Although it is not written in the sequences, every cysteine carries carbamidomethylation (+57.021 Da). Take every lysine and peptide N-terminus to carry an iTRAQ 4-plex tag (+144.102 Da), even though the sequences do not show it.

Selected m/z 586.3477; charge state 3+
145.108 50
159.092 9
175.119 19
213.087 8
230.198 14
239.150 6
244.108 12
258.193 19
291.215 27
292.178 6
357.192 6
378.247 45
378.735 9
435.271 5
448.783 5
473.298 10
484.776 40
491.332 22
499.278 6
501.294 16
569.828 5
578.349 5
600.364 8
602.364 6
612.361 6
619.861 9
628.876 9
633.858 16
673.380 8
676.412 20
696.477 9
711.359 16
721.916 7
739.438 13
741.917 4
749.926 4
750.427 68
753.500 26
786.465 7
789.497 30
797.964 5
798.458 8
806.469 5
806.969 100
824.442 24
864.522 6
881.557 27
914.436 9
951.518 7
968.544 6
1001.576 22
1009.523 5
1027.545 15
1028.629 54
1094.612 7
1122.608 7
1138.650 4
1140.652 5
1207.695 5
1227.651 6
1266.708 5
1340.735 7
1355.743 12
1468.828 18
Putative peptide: LGWVRPDLGQLSK, 99%
Mods: only the fixed ones
Precursor mass error: -1.5 ppm
Intensity explained: 53%
Backbone bonds with an ion: 11 of 12
Stretches of unproven order: P6-D7
Marked peaks: 145.108 (whole tag), 159.092 (imm(W)), 213.087 (internal-PD), 230.198 (a1), 244.108 (internal-GW), 258.193 (b1), 291.215 (y1), 378.247 (y2), 378.735 (b5 2+), 473.298 (a3), 484.776 (b7 2+), 491.332 (y3), 499.278 (internal-GWVR), 501.294 (b3), 569.828 (b9 2+), 600.364 (b4), 602.364 (y4-NH3), 628.876 (y10 2+), 633.858 (b10 2+), 676.412 (y5), 721.916 (y11 2+), 739.438 (b5-NH3), 741.917 (y12-NH3 2+), 750.427 (y12 2+), 789.497 (y6), 951.518 (b7-NH3), 968.544 (b7), 1001.576 (y8), 1138.650 (b9), 1140.652 (y9-NH3), 1266.708 (b10)

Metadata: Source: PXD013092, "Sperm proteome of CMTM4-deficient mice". The sample material stems from Mus musculus. Experimental condition: material: sperm; itraq mix: Cmtm4 knockout and wild type. Digestion of the proteins employed trypsin. The instrument in this experiment was Q Exactive.